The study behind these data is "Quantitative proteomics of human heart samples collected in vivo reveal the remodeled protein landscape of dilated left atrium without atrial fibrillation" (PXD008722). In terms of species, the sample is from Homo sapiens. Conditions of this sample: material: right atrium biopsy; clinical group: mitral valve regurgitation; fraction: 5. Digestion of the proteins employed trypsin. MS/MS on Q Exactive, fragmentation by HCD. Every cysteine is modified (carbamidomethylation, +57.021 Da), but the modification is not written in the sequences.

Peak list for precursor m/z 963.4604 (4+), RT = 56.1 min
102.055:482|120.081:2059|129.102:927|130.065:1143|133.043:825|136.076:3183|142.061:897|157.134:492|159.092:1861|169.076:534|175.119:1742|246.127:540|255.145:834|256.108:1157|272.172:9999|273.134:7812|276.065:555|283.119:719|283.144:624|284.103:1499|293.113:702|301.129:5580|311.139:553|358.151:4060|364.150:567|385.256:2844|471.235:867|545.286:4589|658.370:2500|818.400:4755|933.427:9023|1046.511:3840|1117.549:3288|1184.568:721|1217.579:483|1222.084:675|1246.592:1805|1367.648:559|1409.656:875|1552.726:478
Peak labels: y1 175.119 | y2 272.172 | y3 385.256 | y4 545.286 | y5 658.370 | y6 818.400 | y7 933.427 | y8 1046.511 | y9 1117.549 | y10 1246.592 | y11 1409.656 | y20²⁺ 1222.084 | b2 301.129 | b3 358.151 | b4 471.235 | b23²⁺ 1367.648 | y2-NH3 255.145 | b2-H2O 283.119 | b2-NH3 284.103 | a2 273.134 | DC internal 276.065 | FY-CO internal 283.144 | YE internal 293.113 | FY internal 311.139 | YEA internal 364.150 | E immonium 102.055 | F immonium 120.081 | C(cam) immonium 133.043 | Y immonium 136.076 | W immonium 159.092
Possible sequences:
#1 NWGLSFYADKPETTKEQLGEFYEALDCLCIPR (probable)
Calculated mass: 3849.8018 Da; Share of listed intensity explained: 91%; Cleavages seen: 15 of 31; Source protein: Alpha-1-acid glycoprotein 2 (ORM2, P19652); Position in protein: 139-170; Neutral mass: 3849.812 Da